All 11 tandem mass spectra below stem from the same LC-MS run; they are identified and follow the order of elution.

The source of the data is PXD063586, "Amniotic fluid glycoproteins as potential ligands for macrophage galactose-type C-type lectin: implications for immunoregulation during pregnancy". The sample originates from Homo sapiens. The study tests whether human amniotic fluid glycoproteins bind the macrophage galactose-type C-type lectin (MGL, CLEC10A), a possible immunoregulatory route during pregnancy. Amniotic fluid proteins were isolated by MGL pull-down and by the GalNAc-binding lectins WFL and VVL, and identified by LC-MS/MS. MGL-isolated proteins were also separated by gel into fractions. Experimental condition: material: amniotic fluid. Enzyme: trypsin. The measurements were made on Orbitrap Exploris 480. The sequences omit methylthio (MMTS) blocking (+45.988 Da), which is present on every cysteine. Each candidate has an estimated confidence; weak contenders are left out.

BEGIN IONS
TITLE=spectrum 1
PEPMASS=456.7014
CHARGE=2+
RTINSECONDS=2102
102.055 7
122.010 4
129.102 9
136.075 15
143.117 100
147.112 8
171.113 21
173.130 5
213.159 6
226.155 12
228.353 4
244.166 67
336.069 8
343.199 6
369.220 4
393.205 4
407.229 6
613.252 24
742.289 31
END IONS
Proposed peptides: {"GLEGCYPK": 0.99}
Fragment annotation: imm. E 102.055 | y1-H2O 129.102 | imm. Y 136.075 | a2 143.117 | y1 147.112 | b2 171.113 | y2-H2O 226.155 | y2 244.166 | internal EGC 336.069 | y3 407.229 | y5 613.252 | y6 742.289

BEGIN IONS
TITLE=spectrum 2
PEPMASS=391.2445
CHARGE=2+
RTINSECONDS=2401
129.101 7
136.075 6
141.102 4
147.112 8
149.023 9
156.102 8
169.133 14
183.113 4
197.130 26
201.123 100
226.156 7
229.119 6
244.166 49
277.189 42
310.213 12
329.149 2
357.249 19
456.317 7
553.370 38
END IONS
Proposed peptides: {"DIPVLPK": 0.99}
Fragment annotation: y1-H2O 129.101 | y1 147.112 | internal PV-CO 169.133 | internal PV 197.130 | a2 201.123 | y2-H2O 226.156 | b2 229.119 | y2 244.166 | y5^2+ 277.189 | internal IPV 310.213 | y3 357.249 | y4 456.317 | y5 553.370

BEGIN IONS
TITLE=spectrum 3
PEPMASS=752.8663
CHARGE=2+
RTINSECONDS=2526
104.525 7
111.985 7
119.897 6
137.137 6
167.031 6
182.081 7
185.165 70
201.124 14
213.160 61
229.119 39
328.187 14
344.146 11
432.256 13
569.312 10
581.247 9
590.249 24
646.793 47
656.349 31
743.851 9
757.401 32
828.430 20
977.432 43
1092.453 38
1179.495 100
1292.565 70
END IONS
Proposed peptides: {"LVLSDCATSHGSLR": 0.99}
Fragment annotation: a2 185.165 | internal LS 201.124 | b2 213.160 | y4 432.256 | y5 569.312 | y11-H2O^2+ 581.247 | y11^2+ 590.249 | y12^2+ 646.793 | y6 656.349 | precursor-H2O^2+ 743.851 | y7 757.401 | y8 828.430 | y9 977.432 | y10 1092.453 | y11 1179.495 | y12 1292.565

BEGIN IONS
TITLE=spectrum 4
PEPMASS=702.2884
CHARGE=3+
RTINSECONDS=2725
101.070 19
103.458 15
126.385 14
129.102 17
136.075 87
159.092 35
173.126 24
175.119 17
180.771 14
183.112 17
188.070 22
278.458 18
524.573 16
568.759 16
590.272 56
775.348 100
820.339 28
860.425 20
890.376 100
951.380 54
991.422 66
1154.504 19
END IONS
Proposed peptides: {"GKEQCVEMYTDGQWNDR": 0.90}
Fragment annotation: imm. Q 101.070 | imm. Y 136.075 | imm. W 159.092 | y1 175.119 | y4 590.272 | y6 775.348 | b7 820.339 | y7 890.376 | b8 951.380 | y8 991.422 | y9 1154.504

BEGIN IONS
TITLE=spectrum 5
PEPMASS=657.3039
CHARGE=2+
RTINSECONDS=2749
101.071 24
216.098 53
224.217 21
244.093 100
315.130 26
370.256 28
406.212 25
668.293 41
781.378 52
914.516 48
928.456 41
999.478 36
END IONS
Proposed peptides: {"NEAAFLSMTDSK": 0.90}
Fragment annotation: a2 216.098 | b2 244.093 | b3 315.130 | y6 668.293 | y7 781.378 | y9 999.478

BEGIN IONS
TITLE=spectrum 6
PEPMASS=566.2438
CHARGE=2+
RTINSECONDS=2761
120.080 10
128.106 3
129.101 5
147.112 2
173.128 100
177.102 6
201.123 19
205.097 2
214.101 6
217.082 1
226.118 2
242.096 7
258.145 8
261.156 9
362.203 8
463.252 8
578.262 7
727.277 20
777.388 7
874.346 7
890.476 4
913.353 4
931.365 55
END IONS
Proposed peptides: {"SLGFCDTTNK": 0.99}
Fragment annotation: imm. F 120.080 | y1-H2O 129.101 | y1 147.112 | a2 173.128 | internal GF-CO 177.102 | b2 201.123 | internal GF 205.097 | internal DT 217.082 | b3 258.145 | y2 261.156 | y3 362.203 | y4 463.252 | y6 727.277 | y7 874.346 | y8-H2O 913.353 | y8 931.365

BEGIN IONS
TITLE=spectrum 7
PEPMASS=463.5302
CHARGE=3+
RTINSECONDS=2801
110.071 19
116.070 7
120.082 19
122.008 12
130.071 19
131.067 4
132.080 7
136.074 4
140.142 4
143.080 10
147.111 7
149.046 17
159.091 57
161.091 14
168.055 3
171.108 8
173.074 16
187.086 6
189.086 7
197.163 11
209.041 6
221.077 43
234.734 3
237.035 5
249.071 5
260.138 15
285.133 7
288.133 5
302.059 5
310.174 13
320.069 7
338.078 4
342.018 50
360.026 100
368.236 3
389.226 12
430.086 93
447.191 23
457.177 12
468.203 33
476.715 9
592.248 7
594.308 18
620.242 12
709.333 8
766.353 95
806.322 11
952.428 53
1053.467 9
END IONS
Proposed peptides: {"VCSTWGDFHYK": 0.99}
Fragment annotation: imm. H 110.071 | imm. F 120.082 | imm. Y 136.074 | y1 147.111 | imm. W 159.091 | internal ST-CO 161.091 | internal ST 189.086 | internal CS-CO 209.041 | a2 221.077 | internal CS 237.035 | b2 249.071 | internal TW-CO 260.138 | internal FH 285.133 | internal TW 288.133 | y2 310.174 | internal GDFH 457.177 | y7-NH3^2+ 468.203 | y7^2+ 476.715 | y4 594.308 | y5 709.333 | y6 766.353 | y7 952.428 | y8 1053.467

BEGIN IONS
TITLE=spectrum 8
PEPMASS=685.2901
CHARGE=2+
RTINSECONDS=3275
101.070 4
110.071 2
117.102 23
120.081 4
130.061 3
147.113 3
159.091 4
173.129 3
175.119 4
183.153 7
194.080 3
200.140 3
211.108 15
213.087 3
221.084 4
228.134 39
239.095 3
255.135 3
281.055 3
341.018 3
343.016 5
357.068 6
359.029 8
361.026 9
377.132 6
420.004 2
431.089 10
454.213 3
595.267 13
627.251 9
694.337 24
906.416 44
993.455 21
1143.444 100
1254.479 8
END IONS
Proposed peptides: {"VQCSPDVGLTCR": 0.99}
Fragment annotation: imm. Q 101.070 | y1 175.119 | a2 200.140 | b2-NH3 211.108 | internal PD 213.087 | b2 228.134 | b3 377.132 | y5 595.267 | y6 694.337 | y8 906.416 | y9 993.455

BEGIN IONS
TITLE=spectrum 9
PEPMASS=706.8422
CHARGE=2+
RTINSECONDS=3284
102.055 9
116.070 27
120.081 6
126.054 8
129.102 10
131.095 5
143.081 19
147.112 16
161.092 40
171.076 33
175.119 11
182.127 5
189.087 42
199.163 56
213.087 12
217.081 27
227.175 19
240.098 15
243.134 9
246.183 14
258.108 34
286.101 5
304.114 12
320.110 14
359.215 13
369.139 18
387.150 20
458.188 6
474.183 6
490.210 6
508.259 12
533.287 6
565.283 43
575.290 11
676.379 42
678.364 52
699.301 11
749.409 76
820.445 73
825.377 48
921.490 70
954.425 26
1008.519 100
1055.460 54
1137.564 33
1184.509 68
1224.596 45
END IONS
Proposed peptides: {"STSESTAALGCLVK": 0.99}
Fragment annotation: imm. E 102.055 | y1-H2O 129.102 | internal AA 143.081 | y1 147.112 | a2 161.092 | b2-H2O 171.076 | b2 189.087 | internal SE 217.081 | y2 246.183 | b3-H2O 258.108 | internal SES-H2O 286.101 | internal SES 304.114 | internal LGC 320.110 | b4-H2O 387.150 | b5-H2O 474.183 | y4 508.259 | y5 565.283 | y6 678.364 | y7 749.409 | y8 820.445 | y9 921.490 | y10 1008.519 | y11 1137.564 | y12 1224.596

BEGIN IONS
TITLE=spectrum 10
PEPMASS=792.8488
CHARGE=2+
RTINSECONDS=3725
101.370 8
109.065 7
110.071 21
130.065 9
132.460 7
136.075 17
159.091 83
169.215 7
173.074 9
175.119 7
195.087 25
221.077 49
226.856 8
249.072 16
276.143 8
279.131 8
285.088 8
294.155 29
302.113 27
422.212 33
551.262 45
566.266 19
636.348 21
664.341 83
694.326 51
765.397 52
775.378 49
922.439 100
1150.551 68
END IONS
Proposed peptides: {"CVWDIEVQNNYR": 0.99}
Fragment annotation: imm. Y 136.075 | imm. W 159.091 | y1 175.119 | a2 221.077 | b2 249.072 | internal WD 302.113 | y4 566.266 | y5 694.326 | y7 922.439 | y9 1150.551

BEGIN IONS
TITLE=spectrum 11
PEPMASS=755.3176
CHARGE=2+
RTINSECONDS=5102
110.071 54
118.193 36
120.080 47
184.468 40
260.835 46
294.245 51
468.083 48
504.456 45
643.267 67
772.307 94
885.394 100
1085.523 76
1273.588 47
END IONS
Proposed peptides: {"CSTSSLLEACTFR": 0.90}
Fragment annotation: imm. F 120.080 | y5 643.267 | y6 772.307 | y7 885.394 | y11 1273.588